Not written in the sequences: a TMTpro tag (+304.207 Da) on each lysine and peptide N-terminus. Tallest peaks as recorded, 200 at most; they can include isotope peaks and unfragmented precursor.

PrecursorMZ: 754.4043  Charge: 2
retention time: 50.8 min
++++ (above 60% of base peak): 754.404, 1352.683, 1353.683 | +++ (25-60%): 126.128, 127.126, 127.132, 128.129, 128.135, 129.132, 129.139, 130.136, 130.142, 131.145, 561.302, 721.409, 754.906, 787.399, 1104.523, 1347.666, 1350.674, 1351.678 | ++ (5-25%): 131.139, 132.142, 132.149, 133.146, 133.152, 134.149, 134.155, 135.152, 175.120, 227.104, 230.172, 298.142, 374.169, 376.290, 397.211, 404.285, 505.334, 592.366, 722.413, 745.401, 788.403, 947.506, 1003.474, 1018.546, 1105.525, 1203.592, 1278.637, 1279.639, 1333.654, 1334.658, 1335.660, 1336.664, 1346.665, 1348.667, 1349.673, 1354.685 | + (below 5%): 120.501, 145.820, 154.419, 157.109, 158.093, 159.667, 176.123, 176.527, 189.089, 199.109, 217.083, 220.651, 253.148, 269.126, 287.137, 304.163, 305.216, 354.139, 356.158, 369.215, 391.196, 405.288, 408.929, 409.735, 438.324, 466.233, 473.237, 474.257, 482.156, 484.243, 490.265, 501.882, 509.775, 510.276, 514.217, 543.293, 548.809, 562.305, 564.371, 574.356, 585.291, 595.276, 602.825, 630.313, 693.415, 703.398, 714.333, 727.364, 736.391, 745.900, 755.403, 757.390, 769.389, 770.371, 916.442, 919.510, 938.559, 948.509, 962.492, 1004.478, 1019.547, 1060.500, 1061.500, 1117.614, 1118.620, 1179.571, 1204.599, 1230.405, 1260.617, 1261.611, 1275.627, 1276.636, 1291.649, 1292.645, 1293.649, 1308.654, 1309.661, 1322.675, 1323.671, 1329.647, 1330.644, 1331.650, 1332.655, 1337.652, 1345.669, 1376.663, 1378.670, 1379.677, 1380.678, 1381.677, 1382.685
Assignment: VTSEPEAVSER
Confidence in the match: 99%
Modifications: only the fixed ones | Precursor error: +6.0 ppm | Matched intensity: 66% | Bond coverage: 9 of 10 | Organism: Mus musculus | Stretches of unproven order: P5-E6
Peak assignments: 126.128 is reporter, 127.126 is reporter, 127.132 is reporter, 128.129 is reporter, 128.135 is reporter, 129.132 is reporter, 129.139 is reporter, 130.136 is reporter, 130.142 is reporter, 131.139 is reporter, 131.145 is reporter, 132.142 is reporter, 132.149 is reporter, 133.146 is reporter, 133.152 is reporter, 134.149 is reporter, 134.155 is reporter, 135.152 is reporter, 157.109 is y1-H2O, 158.093 is y1-NH3, 175.120 is y1, 176.123 is y1 M+1, 189.089 is int(TS), 199.109 is int(EP-CO), 217.083 is int(SE), 227.104 is int(EP), 287.137 is y2-NH3, 298.142 is int(PEA), 304.163 is y2, 305.216 is intact tag, 374.169 is y3-NH3, 376.290 is a1, 391.196 is y3, 397.211 is int(PEAV), 404.285 is b1, 405.288 is b1 M+1, 473.237 is y4-NH3, 484.243 is int(PEAVS), 490.265 is y4, 505.334 is b2, 543.293 is y5-H2O, 561.302 is y5, 562.305 is y5 M+1, 564.371 is a3, 574.356 is b3-H2O, 592.366 is b3, 693.415 is a4, 703.398 is b4-H2O, 721.409 is b4, 722.413 is b4 M+1, 745.401 is precursor-H2O++, 745.900 is precursor-H2O++ M+1, 754.404 is precursor++, 754.906 is precursor++ M+1, 755.403 is precursor++ M+2, 769.389 is y7-H2O, 770.371 is y7-NH3, 787.399 is y7, 788.403 is y7 M+1, 916.442 is y8, 919.510 is a6, 947.506 is b6, 948.509 is b6 M+1, 1003.474 is y9, 1004.478 is y9 M+1, 1018.546 is b7, 1019.547 is b7 M+1, 1104.523 is y10, 1105.525 is y10 M+1, 1117.614 is b8, 1118.620 is b8 M+1

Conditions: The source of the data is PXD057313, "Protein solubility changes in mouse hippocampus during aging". Derived from Mus musculus. Sample details: run type: fraction series; material: hippocampus; fraction: 20. Cleavage enzyme: trypsin. Instrument and fragmentation method: Orbitrap Exploris 480, HCD.